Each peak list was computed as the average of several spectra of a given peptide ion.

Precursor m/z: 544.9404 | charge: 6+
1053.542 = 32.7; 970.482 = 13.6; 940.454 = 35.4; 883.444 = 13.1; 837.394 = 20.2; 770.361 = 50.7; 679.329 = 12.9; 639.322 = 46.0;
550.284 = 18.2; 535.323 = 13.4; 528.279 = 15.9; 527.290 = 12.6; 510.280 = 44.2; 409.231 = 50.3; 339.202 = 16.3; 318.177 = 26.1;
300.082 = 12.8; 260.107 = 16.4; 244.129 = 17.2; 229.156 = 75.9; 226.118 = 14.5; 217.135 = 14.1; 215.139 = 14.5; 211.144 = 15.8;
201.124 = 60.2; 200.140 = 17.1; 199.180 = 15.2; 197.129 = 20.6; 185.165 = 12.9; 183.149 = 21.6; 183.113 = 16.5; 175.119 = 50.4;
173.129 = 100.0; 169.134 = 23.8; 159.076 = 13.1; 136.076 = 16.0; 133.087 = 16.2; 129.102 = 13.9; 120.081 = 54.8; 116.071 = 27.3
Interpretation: SLIAGHMTEIMQLLNLDLADDSLMETPHR
Chance of being right: 90%
Could also be: none
Theoretical neutral mass: 3263.5989 Da
Explained intensity: 49%
Backbone bonds with an ion: 10 of 28
Taxon: Escherichia coli
Residues whose order the peaks leave open: S1-L2, I3-E9, M11-D21, P27-H28
Peak labels:
mz,ion
173.129,a2
201.124,b2
770.361,y6
175.119,y1
409.231,y3
639.322,y5
510.280,y4
940.454,b9
1053.542,b10
183.113,b2-H2O
260.107,int MQ
970.482,y8
883.444,y7

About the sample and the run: The sample under study is from Escherichia coli. Ions fragmented via HCD.